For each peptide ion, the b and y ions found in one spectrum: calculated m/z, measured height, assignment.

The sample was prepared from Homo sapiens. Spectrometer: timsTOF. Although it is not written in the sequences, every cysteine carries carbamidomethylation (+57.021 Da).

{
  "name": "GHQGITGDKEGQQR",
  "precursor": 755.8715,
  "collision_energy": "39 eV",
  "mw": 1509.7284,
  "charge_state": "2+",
  "m_z": [323.146, 493.252, 594.299, 745.395, 894.443, 1018.491, 1188.597, 1316.655],
  "int": [75, 75, 46, 42, 46, 100, 54, 63],
  "ann": ["b3+", "b5+", "b6+", "y6+", "b9+", "y9+", "y11+", "y12+"]
}

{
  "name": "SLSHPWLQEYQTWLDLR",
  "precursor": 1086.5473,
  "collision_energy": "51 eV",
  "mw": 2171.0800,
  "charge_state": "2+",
  "m_z": [288.203, 425.214, 702.393, 708.346, 931.500, 949.489, 1078.532, 1223.605, 1351.664, 1369.654],
  "int": [78, 41, 100, 49, 43, 51, 47, 65, 9, 55],
  "ann": ["y2+", "b4+", "y5+", "b6+", "y7+", "b8+", "b9+", "y9+", "y10+", "b11+"]
}

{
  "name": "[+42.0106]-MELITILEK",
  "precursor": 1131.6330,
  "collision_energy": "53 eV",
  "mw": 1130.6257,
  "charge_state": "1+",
  "m_z": [303.101, 416.185, 502.324, 529.269, 603.371, 630.317, 716.455, 743.401, 856.485],
  "int": [30, 34, 17, 26, 17, 100, 22, 23, 28],
  "ann": ["b2+", "b3+", "y4+", "b4+", "y5+", "b5+", "y6+", "b6+", "b7+"]
}

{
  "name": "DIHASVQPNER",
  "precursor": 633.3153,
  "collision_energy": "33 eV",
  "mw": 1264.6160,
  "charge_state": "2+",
  "m_z": [366.177, 623.315, 643.316, 742.384, 751.373, 829.416, 900.453, 1037.512],
  "int": [54, 24, 47, 59, 86, 100, 12, 83],
  "ann": ["b3+", "b6+", "y5+", "y6+", "b7+", "y7+", "y8+", "y9+"]
}

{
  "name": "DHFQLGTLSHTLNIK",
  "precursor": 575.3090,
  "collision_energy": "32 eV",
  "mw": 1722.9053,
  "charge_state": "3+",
  "m_z": [253.093, 260.197, 374.240, 400.162, 406.735, 487.324, 513.801, 528.220, 542.311, 588.372, 598.854, 619.302, 641.304, 675.844, 698.326, 725.430, 732.865, 736.417, 799.373, 812.462, 912.457, 925.547, 999.489, 1083.616],
  "int": [49, 30, 22, 100, 55, 45, 36, 41, 32, 60, 67, 36, 37, 46, 39, 36, 51, 38, 50, 40, 34, 48, 26, 23],
  "ann": ["b2+", "y2+", "y3+", "b3+", "y7++", "y4+", "y9++", "b4+", "y10++", "y5+", "y11++", "b11++", "b5+", "b12++", "b6+", "y6+", "b13++", "y13++", "b7+", "y7+", "b8+", "y8+", "b9+", "y10+"]
}

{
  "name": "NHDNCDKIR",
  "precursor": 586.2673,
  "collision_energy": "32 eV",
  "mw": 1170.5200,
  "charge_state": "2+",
  "m_z": [252.109, 288.203, 367.136, 416.298, 531.325, 691.356, 756.237, 805.398, 884.332, 920.425],
  "int": [50, 68, 88, 51, 46, 70, 35, 81, 44, 100],
  "ann": ["b2+", "y2+", "b3+", "y3+", "y4+", "y5+", "b6+", "y6+", "b7+", "y7+"]
}